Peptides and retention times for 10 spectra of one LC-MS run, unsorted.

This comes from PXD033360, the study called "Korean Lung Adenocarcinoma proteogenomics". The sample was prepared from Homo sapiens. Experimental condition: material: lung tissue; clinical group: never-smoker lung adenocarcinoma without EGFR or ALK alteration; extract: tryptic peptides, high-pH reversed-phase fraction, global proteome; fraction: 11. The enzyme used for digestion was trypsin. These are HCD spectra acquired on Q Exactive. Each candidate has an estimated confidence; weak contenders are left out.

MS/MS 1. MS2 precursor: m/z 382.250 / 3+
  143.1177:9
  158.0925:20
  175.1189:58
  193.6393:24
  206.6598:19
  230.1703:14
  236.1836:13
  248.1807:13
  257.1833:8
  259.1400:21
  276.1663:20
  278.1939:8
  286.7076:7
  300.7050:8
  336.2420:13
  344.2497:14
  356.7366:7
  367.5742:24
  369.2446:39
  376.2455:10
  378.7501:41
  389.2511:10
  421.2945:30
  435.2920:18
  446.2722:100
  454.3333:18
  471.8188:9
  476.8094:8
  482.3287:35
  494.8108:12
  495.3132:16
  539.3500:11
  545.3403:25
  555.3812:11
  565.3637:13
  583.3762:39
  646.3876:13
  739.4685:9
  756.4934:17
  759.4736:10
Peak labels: 158.0925 is y1-NH3 | 175.1189 is y1 | 193.6393 is b1++ | 230.1703 is cleaved tag | 259.1400 is y2-NH3 | 276.1663 is y2 | 300.7050 is b3++ | 376.2455 is prec-H2O+++ | 378.7501 is b5++ | 389.2511 is y3 | 435.2920 is b6++ | 446.2722 is y4 | 476.8094 is b7-H2O++ | 482.3287 is b2-NH3 | 545.3403 is y5 | 583.3762 is b3-NH3 | 646.3876 is y6 | 739.4685 is b5-NH3 | 756.4934 is b5 | 759.4736 is y7
Call: (tmt)-RLTVGLTR 99%
Elution time: 102.6 minutes

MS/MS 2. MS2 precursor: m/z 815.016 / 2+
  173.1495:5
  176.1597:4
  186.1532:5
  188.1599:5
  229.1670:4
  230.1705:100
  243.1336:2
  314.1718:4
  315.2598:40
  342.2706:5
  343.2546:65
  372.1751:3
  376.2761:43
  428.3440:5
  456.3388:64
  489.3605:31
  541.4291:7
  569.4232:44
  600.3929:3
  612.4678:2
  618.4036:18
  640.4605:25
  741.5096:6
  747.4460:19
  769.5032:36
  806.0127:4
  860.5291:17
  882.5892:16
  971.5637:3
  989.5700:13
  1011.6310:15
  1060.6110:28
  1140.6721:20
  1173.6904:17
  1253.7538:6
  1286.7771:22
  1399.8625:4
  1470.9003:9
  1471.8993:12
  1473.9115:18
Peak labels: 230.1705 is cleaved tag | 243.1336 is internal-EL | 314.1718 is internal-LAE | 315.2598 is a1 | 343.2546 is b1 | 372.1751 is internal-ELE | 376.2761 is y1 | 428.3440 is a2 | 456.3388 is b2 | 489.3605 is y2 | 541.4291 is a3 | 569.4232 is b3 | 600.3929 is y3-H2O | 612.4678 is a4 | 618.4036 is y3 | 640.4605 is b4 | 741.5096 is a5 | 747.4460 is y4 | 769.5032 is b5 | 806.0127 is prec-H2O++ | 860.5291 is y5 | 882.5892 is b6 | 971.5637 is y6-H2O | 989.5700 is y6 | 1011.6310 is b7 | 1060.6110 is y7 | 1140.6721 is b8 | 1173.6904 is y8 | 1253.7538 is b9 | 1286.7771 is y9
Call: (tmt)-ILLAELEQ(deam)LK(tmt) 99%
Elution time: 177.8 minutes

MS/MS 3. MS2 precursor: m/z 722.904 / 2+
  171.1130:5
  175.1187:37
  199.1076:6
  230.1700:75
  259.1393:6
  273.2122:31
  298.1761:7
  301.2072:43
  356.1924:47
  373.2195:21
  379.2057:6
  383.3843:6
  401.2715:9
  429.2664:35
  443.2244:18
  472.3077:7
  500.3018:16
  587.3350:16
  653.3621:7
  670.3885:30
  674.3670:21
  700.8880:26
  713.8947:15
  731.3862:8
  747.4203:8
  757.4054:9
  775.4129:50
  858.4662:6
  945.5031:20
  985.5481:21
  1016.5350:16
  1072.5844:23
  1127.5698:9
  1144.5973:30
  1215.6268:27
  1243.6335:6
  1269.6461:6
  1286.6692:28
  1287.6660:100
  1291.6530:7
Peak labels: 171.1130 is internal-TP-CO | 175.1187 is y1 | 199.1076 is internal-TP | 230.1700 is cleaved tag | 259.1393 is y2-NH3 | 273.2122 is a1 | 298.1761 is internal-PLS | 301.2072 is b1 | 356.1924 is y3-NH3 | 373.2195 is y3 | 401.2715 is a2 | 429.2664 is b2 | 443.2244 is y4-NH3 | 472.3077 is a3 | 500.3018 is b3 | 587.3350 is b4 | 653.3621 is y6-NH3 | 670.3885 is y6 | 674.3670 is b5 | 713.8947 is prec-H2O++ | 747.4203 is a6 | 757.4054 is b6-H2O | 775.4129 is b6 | 858.4662 is y8 | 945.5031 is y9 | 985.5481 is b8 | 1016.5350 is y10 | 1072.5844 is b9 | 1127.5698 is y11-NH3 | 1144.5973 is y11
Call: (tmt)-AQASSTPLSPTR 99%
Elution time: 95.9 minutes

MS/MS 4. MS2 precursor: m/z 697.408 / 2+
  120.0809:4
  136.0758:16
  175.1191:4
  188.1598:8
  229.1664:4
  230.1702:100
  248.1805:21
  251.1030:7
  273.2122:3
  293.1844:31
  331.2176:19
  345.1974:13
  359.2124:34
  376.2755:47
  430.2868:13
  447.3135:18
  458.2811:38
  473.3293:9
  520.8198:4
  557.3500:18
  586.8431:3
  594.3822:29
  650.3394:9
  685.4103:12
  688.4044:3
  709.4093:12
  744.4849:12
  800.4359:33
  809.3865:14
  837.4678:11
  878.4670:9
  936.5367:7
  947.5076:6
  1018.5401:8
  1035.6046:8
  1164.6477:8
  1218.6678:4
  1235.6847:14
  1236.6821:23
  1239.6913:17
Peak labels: 120.0809 is Imm-F | 230.1702 is cleaved tag | 331.2176 is a1 | 359.2124 is b1 | 376.2755 is y1 | 430.2868 is a2 | 447.3135 is y2 | 458.2811 is b2 | 557.3500 is b3 | 594.3822 is y3 | 685.4103 is b4 | 688.4044 is prec-H2O++ | 709.4093 is y4 | 800.4359 is b5 | 837.4678 is y5 | 936.5367 is y6 | 947.5076 is b6 | 1018.5401 is b7 | 1035.6046 is y7
Call: (tmt)-EVVQN(deam)FAK(tmt) 99%
Elution time: 133.2 minutes

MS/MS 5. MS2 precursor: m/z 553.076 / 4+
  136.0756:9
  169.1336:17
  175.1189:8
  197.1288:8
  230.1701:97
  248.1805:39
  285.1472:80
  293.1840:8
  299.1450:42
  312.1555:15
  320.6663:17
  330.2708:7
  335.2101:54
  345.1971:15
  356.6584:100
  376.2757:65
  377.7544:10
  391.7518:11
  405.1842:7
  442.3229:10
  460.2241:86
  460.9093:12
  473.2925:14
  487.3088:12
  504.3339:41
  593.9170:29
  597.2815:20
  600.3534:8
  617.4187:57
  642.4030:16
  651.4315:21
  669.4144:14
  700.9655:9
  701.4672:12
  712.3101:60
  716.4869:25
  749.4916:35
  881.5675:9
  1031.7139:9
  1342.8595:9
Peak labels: 169.1336 is internal-PV-CO | 197.1288 is internal-PV | 230.1701 is cleaved tag | 299.1450 is b3++ | 312.1555 is internal-DPV | 345.1971 is b1 | 356.6584 is b4++ | 376.2757 is y1 | 405.1842 is b5++ | 460.2241 is b2 | 460.9093 is b8+++ | 473.2925 is internal-DK(tmt) | 487.3088 is y2-NH3 | 504.3339 is y2 | 593.9170 is y6++ | 597.2815 is b3 | 617.4187 is y3 | 651.4315 is y7++ | 669.4144 is internal-PVDK(tmt) | 700.9655 is y8++ | 701.4672 is y8++ M+1 | 712.3101 is b4 | 716.4869 is y4 | 749.4916 is y9++ | 881.5675 is internal-PVDK(tmt)IV
Call: (tmt)-DDHDPVDK(tmt)IVLQK(tmt) 99%
Elution time: 134.3 minutes

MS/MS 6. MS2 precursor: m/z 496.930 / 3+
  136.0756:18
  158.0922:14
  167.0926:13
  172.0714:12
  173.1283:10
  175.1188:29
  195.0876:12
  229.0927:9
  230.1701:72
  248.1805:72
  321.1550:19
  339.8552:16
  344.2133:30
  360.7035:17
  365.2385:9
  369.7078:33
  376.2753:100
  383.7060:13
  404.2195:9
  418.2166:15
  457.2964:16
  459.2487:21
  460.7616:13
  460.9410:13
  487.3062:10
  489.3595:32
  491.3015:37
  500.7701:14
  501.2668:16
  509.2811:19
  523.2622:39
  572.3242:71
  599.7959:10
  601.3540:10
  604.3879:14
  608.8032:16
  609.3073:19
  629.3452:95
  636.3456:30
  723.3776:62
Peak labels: 136.0756 is Imm-Y | 158.0922 is y1-NH3 | 167.0926 is internal-GH-CO | 175.1188 is y1 | 195.0876 is internal-GH | 230.1701 is cleaved tag | 321.1550 is y2-NH3 | 344.2133 is b1 | 383.7060 is b5++ | 418.2166 is b6-H2O++ | 457.2964 is b2 | 523.2622 is y4 | 572.3242 is b3 | 601.3540 is a4 | 629.3452 is b4 | 636.3456 is y5 | 723.3776 is y6
Call: (tmt)-NLN(deam)GHSIGQYR 99%
Elution time: 102.2 minutes

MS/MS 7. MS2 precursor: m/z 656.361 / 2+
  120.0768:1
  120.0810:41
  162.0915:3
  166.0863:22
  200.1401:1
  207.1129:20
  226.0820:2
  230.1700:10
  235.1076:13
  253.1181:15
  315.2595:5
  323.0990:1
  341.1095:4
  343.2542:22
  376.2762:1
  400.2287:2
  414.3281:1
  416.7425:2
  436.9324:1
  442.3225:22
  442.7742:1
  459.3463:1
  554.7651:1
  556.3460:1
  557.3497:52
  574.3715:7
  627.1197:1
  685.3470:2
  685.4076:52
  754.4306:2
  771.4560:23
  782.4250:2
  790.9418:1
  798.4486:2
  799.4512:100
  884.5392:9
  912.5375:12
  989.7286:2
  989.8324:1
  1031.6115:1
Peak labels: 120.0810 is Imm-F | 166.0863 is y1 | 230.1700 is cleaved tag | 235.1076 is y2-H2O | 253.1181 is y2 | 315.2595 is a1 | 343.2542 is b1 | 414.3281 is a2 | 442.3225 is b2 | 557.3497 is b3 | 685.4076 is b4 | 771.4560 is a5 | 782.4250 is b5-NH3 | 799.4512 is b5 | 884.5392 is a6 | 912.5375 is b6
Call: (tmt)-LVDQNIFSF 99%
Elution time: 180.8 minutes

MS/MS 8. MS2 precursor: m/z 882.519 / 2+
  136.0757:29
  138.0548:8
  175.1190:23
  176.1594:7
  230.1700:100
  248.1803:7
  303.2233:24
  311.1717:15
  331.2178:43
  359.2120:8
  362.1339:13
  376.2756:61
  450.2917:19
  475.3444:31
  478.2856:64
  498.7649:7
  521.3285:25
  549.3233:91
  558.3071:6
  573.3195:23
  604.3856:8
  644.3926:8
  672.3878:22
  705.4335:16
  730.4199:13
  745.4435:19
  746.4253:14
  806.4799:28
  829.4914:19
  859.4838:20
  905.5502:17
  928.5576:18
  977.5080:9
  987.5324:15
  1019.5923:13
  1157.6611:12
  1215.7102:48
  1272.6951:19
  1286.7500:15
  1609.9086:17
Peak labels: 230.1700 is cleaved tag | 303.2233 is a1 | 311.1717 is internal-PVN | 331.2178 is b1 | 376.2756 is y1 | 450.2917 is a2 | 475.3444 is y2 | 478.2856 is b2 | 521.3285 is a3 | 549.3233 is b3 | 604.3856 is y3 | 705.4335 is y4 | 745.4435 is b5 | 806.4799 is y5 | 859.4838 is b6 | 905.5502 is y6 | 1019.5923 is y7 | 1215.7102 is y9 | 1286.7500 is y10
Call: (tmt)-TFAPVNVTTEVK(tmt) 99%
Elution time: 147.0 minutes

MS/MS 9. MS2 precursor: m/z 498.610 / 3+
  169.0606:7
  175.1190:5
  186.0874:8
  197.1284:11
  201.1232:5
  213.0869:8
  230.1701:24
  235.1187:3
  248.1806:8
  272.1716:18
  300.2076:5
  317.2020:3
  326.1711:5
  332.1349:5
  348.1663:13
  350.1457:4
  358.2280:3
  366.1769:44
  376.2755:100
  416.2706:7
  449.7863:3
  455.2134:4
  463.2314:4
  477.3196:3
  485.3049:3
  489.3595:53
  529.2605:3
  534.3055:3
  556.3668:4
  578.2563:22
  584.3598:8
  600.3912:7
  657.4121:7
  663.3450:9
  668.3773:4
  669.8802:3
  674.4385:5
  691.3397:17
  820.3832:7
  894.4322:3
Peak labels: 186.0874 is internal-GQ | 201.1232 is a2 | 213.0869 is internal-PD | 230.1701 is cleaved tag | 235.1187 is internal-HP | 326.1711 is internal-PDL | 348.1663 is b3-H2O | 350.1457 is internal-HPD | 366.1769 is b3 | 376.2755 is y1 | 449.7863 is y6-H2O++ | 455.2134 is internal-PDLE | 463.2314 is b4 | 489.3595 is y2 | 578.2563 is b5 | 600.3912 is y3-NH3 | 657.4121 is y4-NH3 | 663.3450 is a6 | 674.4385 is y4 | 691.3397 is b6 | 820.3832 is b7
Call: DLHPDLEGQLK(tmt) 99%
Elution time: 123.2 minutes

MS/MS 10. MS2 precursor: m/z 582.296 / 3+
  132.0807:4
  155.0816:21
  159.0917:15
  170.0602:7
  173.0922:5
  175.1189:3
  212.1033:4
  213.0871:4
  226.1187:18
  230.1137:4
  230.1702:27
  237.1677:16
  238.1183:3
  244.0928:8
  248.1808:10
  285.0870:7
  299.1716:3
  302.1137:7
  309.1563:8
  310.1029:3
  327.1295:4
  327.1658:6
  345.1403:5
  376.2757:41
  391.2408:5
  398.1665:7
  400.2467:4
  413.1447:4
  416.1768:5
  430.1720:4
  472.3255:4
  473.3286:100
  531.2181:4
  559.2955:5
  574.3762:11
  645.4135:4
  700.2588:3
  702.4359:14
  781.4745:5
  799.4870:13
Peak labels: 155.0816 is internal-PG | 159.0917 is Imm-W | 173.0922 is internal-TA | 212.1033 is internal-QT-H2O | 226.1187 is internal-PGA | 230.1137 is internal-QT | 230.1702 is cleaved tag | 237.1677 is y2++ | 244.0928 is internal-DQ | 302.1137 is b2 | 309.1563 is internal-QTP-H2O | 327.1295 is internal-DQT-H2O | 327.1658 is internal-QTP | 345.1403 is internal-DQT | 376.2757 is y1 | 391.2408 is y6-H2O++ | 400.2467 is y6++ | 413.1447 is b3-NH3 | 416.1768 is internal-DQTA | 430.1720 is b3 | 473.3286 is y2 | 531.2181 is b4 | 574.3762 is y3 | 645.4135 is y4 | 700.2588 is b6-NH3 | 702.4359 is y5 | 781.4745 is y6-H2O | 799.4870 is y6
Call: WDQTADQTPGATPK(tmt) 99%
Elution time: 103.6 minutes